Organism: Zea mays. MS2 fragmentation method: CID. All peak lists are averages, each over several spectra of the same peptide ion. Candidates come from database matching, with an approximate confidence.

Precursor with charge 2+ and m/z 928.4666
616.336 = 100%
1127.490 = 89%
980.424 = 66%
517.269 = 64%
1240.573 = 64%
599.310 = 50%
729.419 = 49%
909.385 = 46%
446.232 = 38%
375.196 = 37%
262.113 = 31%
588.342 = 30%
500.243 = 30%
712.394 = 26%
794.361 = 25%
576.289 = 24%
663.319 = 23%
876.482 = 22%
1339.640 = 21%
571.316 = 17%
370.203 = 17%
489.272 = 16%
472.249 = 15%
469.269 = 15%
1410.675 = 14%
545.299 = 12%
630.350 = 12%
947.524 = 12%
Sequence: FNLAAVIFADMSGTEAAK - very strong
PTMs: none; Chemical formula: C83H130N20O26S; Calculated monoisotopic mass: 1854.9186 Da; Intensity explained: 93%; Bond coverage: 11 of 17
Peak assignments:
mz,ion
262.113,b2
370.203,int(NLAA)
375.196,b3
446.232,b4
489.272,a5
500.243,b5-NH3
517.269,b5
576.289,y6
588.342,a6
599.310,b6-NH3
616.336,b6
663.319,y7
712.394,b7-NH3
729.419,b7
794.361,y8
876.482,b8
909.385,y9
947.524,b9
980.424,y10
1127.490,y11
1240.573,y12
1339.640,y13
1410.675,y14